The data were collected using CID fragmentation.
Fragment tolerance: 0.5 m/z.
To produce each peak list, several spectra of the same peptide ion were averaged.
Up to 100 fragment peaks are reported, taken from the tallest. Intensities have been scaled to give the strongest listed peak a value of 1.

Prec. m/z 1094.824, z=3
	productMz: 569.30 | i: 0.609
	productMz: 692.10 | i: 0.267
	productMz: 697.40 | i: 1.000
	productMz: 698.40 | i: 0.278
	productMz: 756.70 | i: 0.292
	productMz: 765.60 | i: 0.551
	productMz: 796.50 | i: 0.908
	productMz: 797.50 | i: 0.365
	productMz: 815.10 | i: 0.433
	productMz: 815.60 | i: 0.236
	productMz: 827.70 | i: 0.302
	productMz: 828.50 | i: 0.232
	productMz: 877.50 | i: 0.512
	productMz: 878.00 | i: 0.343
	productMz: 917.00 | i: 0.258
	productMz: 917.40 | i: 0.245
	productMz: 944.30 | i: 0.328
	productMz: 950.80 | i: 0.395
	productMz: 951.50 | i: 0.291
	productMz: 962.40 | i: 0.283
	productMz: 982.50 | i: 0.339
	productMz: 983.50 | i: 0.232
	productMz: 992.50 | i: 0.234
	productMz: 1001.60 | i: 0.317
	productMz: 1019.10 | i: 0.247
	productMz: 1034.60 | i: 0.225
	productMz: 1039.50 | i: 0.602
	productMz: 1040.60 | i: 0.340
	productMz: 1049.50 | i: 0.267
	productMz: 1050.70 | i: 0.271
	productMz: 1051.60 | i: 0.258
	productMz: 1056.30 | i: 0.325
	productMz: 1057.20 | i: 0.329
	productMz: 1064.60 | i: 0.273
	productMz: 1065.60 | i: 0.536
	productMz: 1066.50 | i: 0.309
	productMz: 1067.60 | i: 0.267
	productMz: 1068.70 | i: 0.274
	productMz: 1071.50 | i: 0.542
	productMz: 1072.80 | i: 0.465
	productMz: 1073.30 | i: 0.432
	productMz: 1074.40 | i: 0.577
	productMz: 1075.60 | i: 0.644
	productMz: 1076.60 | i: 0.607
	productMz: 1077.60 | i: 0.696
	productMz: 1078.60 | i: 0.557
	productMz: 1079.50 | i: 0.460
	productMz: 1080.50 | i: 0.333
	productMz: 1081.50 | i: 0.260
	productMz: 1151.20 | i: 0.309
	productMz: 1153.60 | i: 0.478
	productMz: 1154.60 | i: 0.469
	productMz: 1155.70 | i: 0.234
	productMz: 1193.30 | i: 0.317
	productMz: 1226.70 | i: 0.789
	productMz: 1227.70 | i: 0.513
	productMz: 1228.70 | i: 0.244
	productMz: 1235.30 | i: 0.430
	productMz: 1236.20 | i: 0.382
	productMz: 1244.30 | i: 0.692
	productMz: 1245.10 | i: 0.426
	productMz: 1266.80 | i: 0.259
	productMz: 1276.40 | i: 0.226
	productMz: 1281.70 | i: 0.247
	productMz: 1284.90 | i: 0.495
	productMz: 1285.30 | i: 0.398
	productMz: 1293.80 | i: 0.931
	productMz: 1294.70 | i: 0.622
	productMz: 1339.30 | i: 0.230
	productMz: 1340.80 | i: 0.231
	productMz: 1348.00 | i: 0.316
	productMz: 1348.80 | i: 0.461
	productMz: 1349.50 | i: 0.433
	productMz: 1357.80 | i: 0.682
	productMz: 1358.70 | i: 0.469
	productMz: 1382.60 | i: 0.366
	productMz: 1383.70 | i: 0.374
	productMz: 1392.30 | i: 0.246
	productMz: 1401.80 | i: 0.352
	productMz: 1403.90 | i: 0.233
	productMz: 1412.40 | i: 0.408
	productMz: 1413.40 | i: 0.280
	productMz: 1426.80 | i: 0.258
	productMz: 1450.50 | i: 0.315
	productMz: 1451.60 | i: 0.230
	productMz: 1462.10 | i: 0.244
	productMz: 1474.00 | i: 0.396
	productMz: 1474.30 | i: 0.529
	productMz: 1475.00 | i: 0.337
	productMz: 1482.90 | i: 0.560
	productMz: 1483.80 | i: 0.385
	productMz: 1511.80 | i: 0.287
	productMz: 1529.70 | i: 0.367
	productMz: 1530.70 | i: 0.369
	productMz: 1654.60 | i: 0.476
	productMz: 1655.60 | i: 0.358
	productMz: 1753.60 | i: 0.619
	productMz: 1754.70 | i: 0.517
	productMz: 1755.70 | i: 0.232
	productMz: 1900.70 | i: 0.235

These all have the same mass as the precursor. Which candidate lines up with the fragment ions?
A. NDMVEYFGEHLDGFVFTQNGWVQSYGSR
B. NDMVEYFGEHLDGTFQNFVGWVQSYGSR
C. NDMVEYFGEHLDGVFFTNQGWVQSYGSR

A, peptide NDMVEYFGEHLDGFVFTQNGWVQSYGSR.

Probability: 99%
Peak identities: 697.40 is y6+; 1293.80 is b22++; 796.50 is y7+; 1244.30 is b21++; 1357.80 is b23++; 569.30 is y5+; 1039.50 is y9+; 1482.90 is b25++; 1065.60 is b18++; 877.50 is b15++; 1153.60 is y10+; 815.10 is y14++; 1412.40 is y24++; 1383.70 is y12+ M+1; 1530.70 is y13+ M+1; 1529.70 is y13+; 1382.60 is y12+; 797.50 is y7+ M+1; 1040.60 is y9+ M+1; 982.50 is y8+; 1001.60 is b17++; 1348.00 is y23++; 1151.20 is b20++; 698.40 is y6+ M+1; 692.10 is y12++; 917.00 is y16++; 1281.70 is y11+; 1392.30 is b24-H2O++; 1462.10 is y25++; 992.50 is b17-H2O++; 983.50 is y8+ M+1